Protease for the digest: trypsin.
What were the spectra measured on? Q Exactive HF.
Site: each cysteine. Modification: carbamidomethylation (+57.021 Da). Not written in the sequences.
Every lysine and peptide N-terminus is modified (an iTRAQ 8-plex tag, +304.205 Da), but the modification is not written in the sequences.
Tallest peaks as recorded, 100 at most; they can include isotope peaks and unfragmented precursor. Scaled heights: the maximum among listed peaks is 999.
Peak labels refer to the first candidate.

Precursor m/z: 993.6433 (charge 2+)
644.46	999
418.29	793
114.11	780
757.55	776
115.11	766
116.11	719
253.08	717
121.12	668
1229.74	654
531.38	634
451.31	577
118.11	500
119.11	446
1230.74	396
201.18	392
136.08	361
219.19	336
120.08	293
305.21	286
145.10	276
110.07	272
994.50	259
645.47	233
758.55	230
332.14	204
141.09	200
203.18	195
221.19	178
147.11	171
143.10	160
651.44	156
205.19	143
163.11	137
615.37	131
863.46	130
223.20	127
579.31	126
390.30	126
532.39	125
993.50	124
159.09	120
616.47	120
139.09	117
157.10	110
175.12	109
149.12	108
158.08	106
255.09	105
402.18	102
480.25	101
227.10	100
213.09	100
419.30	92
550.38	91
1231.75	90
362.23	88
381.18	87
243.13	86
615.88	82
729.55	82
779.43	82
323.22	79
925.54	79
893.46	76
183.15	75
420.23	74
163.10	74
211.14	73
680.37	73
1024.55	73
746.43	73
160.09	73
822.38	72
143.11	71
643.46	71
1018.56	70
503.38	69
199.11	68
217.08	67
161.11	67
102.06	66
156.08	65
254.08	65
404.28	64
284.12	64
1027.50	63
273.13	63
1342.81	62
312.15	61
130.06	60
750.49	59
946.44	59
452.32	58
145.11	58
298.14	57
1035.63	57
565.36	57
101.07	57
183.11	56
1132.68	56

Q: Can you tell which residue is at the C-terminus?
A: Lysine [K].

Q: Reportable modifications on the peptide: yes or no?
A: No.

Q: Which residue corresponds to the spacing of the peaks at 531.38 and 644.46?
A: The residue matching the gap of 113.08 is leucine or isoleucine (L/I), residue mass 113.08.

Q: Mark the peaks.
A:
| m/z | ion |
|---|---|
| 451.31 | y1 |
| 550.38 | y2 |
| 651.44 | y3 |
| 750.49 | y4 |
| 1035.63 | y7 |
| 1132.68 | y8 |
| 1229.74 | y9 |
| 615.37 | y9(2+) |
| 1342.81 | y10 |
| 418.29 | b1 |
| 531.38 | b2 |
| 644.46 | b3 |
| 757.55 | b4 |
| 390.30 | a1 |
| 503.38 | a2 |
| 616.47 | a3 |
| 729.55 | a4 |
| 284.12 | int. PGE |
| 381.18 | int. PPGE |
| 480.25 | int. PPGEV |
| 579.31 | int. PPGEVV |
| 102.06 | E immonium |
| 114.11 | tag reporter |
| 115.11 | tag reporter |
| 116.11 | tag reporter |
| 118.11 | tag reporter |
| 119.11 | tag reporter |
| 121.12 | tag reporter |
| 419.30 | b1 13C |
| 452.32 | y1 13C |
| 532.39 | b2 13C |
| 615.88 | y9(2+) 13C |
| 645.47 | b3 13C |
| 758.55 | b4 13C |
| 1230.74 | y9 13C |
| 1231.75 | y9 13C2 |

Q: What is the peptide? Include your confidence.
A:
- LLLLPPGEVVTVK, very strong

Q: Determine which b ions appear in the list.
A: b1, b2, b3 and b4.